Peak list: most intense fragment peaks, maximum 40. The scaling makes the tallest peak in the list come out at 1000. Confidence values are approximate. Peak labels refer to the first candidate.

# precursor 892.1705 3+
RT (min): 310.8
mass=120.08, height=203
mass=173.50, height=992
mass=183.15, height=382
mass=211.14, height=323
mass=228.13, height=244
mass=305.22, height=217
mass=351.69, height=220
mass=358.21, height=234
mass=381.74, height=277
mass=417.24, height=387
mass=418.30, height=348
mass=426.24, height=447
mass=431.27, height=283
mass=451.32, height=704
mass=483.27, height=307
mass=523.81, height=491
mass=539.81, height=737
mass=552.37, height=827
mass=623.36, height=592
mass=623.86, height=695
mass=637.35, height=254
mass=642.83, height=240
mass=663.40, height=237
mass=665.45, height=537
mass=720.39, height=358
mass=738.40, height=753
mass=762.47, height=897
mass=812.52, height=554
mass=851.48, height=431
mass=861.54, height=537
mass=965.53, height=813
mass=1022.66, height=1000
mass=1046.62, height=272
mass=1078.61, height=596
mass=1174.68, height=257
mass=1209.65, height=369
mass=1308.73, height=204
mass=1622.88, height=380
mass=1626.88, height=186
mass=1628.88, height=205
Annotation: imm(F) = 120.08, PL-CO internal = 183.15, PL internal = 211.14, IN internal = 228.13, intact tag = 305.22, PLF internal = 358.21, y1 = 451.32, y2 = 552.37, b4 = 637.35, y3 = 665.45, b5-H2O = 720.39, b5 = 738.40, y4 = 812.52, b6 = 851.48, b7 = 965.53, y6 = 1022.66, b8 = 1078.61, b9 = 1209.65, b10 = 1308.73
Ranking:
1) [TMTpro]-ASSSTINLMVNTEPLFLTK[TMTpro], secure, 99%
Mass error: -0.4 ppm
Bond coverage: 12 of 18
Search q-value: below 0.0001
Protein match: Collagen alpha-3(VI) chain (Col6a3, E9PWQ3)
Protein positions: 3206-3224
Residues whose order the peaks leave open: A1-S4, N11-E13, P14-L15

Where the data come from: The biological material was derived from Mus musculus. Enzyme: trypsin. Setup: Orbitrap Fusion, HCD.